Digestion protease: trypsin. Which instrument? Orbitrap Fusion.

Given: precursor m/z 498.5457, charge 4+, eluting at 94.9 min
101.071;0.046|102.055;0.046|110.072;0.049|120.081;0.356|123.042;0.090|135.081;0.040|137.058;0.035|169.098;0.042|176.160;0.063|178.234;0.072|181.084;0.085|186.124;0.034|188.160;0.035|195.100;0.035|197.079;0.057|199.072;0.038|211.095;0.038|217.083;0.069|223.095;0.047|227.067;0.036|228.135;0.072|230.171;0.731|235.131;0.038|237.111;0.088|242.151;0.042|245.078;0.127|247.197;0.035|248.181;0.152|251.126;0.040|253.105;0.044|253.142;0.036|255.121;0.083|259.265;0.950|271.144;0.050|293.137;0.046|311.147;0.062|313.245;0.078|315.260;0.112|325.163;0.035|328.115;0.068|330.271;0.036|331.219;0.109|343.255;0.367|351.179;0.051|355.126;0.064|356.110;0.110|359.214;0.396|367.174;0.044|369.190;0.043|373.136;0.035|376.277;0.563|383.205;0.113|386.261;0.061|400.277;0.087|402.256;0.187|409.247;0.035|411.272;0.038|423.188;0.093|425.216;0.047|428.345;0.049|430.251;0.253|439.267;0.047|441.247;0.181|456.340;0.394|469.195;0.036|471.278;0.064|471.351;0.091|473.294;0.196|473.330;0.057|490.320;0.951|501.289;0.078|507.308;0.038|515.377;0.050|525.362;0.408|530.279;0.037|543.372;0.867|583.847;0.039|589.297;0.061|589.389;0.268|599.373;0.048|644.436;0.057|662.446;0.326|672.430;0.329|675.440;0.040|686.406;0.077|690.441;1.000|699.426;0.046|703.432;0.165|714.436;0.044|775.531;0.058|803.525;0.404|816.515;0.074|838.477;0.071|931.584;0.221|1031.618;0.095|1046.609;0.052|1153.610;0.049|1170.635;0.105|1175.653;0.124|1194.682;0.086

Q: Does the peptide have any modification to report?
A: Yes. To be listed: a TMT 6/10/11-plex tag on the N-terminus, deamidation on N7 and a TMT 6/10/11-plex tag on K13.

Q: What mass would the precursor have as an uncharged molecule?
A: With 1.00728 as the proton mass, (m/z − 1.00728) × 4 = 1990.154 Da.

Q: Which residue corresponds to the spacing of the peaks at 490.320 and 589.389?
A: Here the gap is 99.069, a match for valine (V) with its residue mass of 99.068.

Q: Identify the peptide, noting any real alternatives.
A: [TMT6plex]-LISFLQN[Deamidated]ELNVNK[TMT6plex]
Match confidence: 95%
Competing matches: n/a

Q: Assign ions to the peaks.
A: 101.071 [Q immonium]; 102.055 [E immonium]; 120.081 [F immonium]; 217.083 [int N[Deamidated]E-CO]; 227.067 [int N[Deamidated]E-H2O]; 228.135 [int LN]; 230.171 [whole tag]; 242.151 [int LQ]; 245.078 [int N[Deamidated]E]; 315.260 [a1]; 343.255 [b1]; 355.126 [int QN[Deamidated]E-H2O]; 373.136 [int QN[Deamidated]E]; 376.277 [y1]; 428.345 [a2]; 441.247 [int LNVN]; 456.340 [b2]; 473.294 [y2-NH3]; 490.320 [y2]; 515.377 [a3]; 525.362 [b3-H2O]; 543.372 [b3]; 589.389 [y3]; 662.446 [a4]; 672.430 [b4-H2O]; 686.406 [y4-NH3]; 690.441 [b4]; 703.432 [y4]; 775.531 [a5]; 803.525 [b5]; 816.515 [y5]; 931.584 [b6]; 1046.609 [b7]; 1170.635 [y8-H2O]; 1175.653 [b8]